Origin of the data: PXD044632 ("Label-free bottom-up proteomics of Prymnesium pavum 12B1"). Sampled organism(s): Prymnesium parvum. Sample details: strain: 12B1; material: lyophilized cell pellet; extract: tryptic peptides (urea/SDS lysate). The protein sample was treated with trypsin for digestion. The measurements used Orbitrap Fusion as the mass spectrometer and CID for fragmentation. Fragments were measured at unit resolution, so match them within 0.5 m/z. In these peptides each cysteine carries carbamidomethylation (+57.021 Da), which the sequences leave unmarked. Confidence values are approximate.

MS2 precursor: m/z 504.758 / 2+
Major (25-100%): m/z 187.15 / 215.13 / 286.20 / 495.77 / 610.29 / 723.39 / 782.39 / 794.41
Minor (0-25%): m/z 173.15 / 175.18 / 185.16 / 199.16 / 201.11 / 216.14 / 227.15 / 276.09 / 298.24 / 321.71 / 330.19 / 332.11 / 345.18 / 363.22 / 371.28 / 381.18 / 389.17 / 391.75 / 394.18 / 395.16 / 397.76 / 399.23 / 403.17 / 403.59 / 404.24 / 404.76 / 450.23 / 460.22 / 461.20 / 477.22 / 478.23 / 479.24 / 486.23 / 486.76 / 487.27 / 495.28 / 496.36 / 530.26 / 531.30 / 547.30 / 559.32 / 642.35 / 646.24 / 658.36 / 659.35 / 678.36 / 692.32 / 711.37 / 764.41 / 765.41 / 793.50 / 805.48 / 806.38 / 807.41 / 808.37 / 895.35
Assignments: {"175.18": "y1", "276.09": "y2", "363.22": "y3", "450.23": "y4", "610.29": "y5", "723.39": "y6", "794.41": "y7", "397.76": "y7 2+", "215.13": "b2", "286.20": "b3", "399.23": "b4", "559.32": "b5", "345.18": "y3-H2O", "381.18": "b4-H2O", "187.15": "a2", "371.28": "a4", "806.38": "a8", "495.77": "precursor-H2O 2+"}
Shortlist: {"TLALCSSTR": 0.99}
PTMs: only the fixed ones; Calculated mass: 1007.5070 Da; Explained intensity: 55%; Bonds covered: 7 of 8; From protein: U-box domain-containing protein (AB1Y20_011561, A0AB34IGV7); Order taken from the database: T1-L2